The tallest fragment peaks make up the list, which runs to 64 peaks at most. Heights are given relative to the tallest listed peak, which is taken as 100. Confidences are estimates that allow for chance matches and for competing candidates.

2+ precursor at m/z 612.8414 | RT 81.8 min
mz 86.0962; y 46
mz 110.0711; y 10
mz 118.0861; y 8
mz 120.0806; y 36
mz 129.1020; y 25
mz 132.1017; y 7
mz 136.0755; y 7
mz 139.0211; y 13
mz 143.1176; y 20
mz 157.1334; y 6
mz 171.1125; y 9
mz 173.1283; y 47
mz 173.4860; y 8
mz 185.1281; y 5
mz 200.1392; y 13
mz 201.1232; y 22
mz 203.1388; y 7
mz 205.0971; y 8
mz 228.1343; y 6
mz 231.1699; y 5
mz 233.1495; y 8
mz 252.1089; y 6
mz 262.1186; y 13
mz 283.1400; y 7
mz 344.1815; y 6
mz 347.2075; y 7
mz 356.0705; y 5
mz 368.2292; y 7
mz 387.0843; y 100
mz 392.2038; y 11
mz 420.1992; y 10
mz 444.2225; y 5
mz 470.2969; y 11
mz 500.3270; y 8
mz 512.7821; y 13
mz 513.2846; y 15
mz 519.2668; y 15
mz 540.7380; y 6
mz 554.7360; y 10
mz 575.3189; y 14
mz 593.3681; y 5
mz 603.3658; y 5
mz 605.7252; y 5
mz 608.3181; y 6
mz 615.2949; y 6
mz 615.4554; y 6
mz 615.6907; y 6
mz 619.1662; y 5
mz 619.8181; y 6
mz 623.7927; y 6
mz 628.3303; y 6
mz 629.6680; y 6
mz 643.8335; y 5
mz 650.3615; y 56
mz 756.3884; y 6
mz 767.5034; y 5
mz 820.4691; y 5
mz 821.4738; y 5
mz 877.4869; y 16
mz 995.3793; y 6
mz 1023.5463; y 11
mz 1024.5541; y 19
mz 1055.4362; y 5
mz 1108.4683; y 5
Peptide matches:
- SLFGGLPANHVL [confident]
Backbone bonds with an ion: 7 of 11 | From protein: Probable RNA/DNA demethylase ALKBH6 (ALKBH6, Q3KRA9) | Protein's organism: Homo sapiens
Explained peaks:
imm L/I: 86.0962
imm H: 110.0711
imm F: 120.0806
y1+: 132.1017
a2+: 173.1283
b2+: 201.1232
GGL internal: 228.1343
y2+: 231.1699
FGG internal: 262.1186
PAN internal: 283.1400
y3+: 368.2292
PANH internal: 420.1992
b5-H2O+: 444.2225
y10++: 512.7821
y10++ 13C: 513.2846
PANHV internal: 519.2668
b6+: 575.3189
y6+: 650.3615
y8+: 820.4691
y9+: 877.4869
y10+: 1024.5541

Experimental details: In terms of species, the sample is from Homo sapiens. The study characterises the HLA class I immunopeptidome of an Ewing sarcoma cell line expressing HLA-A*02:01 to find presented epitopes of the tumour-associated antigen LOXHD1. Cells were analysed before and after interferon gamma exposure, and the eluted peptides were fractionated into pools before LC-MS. The sample: run type: fraction series; strain: SK-N-MC expressing HLA-A*02:01; material: cells; health: Ewing sarcoma; treatment: interferon gamma; dose: 100 IU/mL; time: 24 h; extract: HLA class I peptides (bb7.2 immunoprecipitation); fraction: 1. The workflow contained no protease digestion step. Acquisition details: instrument Orbitrap Fusion, fragmentation HCD.